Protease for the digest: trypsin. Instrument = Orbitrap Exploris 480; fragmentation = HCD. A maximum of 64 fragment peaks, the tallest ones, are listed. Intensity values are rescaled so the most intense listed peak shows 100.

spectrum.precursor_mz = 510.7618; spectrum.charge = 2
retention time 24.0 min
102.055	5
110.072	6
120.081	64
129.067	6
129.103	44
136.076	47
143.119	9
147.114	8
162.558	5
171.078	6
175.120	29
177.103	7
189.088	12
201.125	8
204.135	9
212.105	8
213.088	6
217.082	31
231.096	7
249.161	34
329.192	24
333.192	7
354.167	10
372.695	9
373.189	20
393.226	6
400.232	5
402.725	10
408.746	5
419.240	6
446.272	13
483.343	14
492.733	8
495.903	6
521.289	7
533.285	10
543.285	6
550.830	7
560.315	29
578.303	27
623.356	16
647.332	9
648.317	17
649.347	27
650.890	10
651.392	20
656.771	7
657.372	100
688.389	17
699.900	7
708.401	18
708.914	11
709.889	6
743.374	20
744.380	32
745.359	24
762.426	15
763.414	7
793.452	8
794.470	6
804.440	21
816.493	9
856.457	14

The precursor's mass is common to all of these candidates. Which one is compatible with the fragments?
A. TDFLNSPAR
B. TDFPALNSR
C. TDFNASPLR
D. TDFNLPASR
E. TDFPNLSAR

E fits best. Matched fragment ions of the b and y series: 6 for A, 7 for B, 6 for C, 7 for D and 9 for E.

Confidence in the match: 99%
Explained peaks: 657.37 = y6; 120.08 = immonium F; 217.08 = b2; 175.12 = y1; 560.32 = y5; 329.19 = y6^2+; 804.44 = y7; 446.27 = y4; 189.09 = a2; 402.73 = y7^2+; 333.19 = y3; 543.29 = y5-17